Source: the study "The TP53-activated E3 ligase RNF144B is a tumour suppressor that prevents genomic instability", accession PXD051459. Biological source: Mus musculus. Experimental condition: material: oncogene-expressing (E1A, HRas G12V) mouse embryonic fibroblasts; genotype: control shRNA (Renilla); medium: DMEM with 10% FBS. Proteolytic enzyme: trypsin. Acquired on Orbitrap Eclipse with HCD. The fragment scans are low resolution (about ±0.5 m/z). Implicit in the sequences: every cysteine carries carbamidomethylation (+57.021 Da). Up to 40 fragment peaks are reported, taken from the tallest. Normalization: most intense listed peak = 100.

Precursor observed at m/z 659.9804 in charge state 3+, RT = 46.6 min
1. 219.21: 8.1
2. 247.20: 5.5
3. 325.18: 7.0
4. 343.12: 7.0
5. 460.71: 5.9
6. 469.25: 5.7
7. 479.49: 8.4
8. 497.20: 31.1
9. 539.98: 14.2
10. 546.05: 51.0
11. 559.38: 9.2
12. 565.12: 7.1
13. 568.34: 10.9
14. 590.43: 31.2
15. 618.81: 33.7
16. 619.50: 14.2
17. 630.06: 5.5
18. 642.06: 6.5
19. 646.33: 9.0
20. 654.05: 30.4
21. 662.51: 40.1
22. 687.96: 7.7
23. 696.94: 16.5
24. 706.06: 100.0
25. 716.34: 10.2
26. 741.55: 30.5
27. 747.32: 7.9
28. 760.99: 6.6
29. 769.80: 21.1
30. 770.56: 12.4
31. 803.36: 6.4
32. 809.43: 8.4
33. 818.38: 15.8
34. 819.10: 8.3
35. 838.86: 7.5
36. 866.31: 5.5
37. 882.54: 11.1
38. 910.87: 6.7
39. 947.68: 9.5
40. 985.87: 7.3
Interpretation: [Gln->pyro-Glu]-QSSGPGASSGPGGDHSELIVR, fairly high, 90%
Modifications: cyclisation to pyroglutamate on the N-terminus
Formula: C81H128N26O32
Monoisotopic mass: 1976.9188 Da
Precursor mass error: +0.3 ppm
Explained intensity: 72%
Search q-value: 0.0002
Source protein: Isoform 2 of Elongation factor 1-delta (Eef1d, P57776-2)
Residues: 39-59
Neutral mass: 1976.919 Da
Stretches of unproven order: Q1-S3, P11-H15, S16-R21
Fragment matches: y14++ 706.06; y17+++ 546.05; y13++ 662.51; y12++ 618.81; y11++ 590.43; b6 497.20; y15++ 741.55; p-H2O+++ 654.05; y16++ 769.80; y14-H2O++ 696.94; y17++ 818.38; b7 568.34; y6 716.34; y17-H2O++ 809.43; y18+++ 565.12; b4 343.12; b4-H2O 325.18; y16-H2O++ 760.99; a6 469.25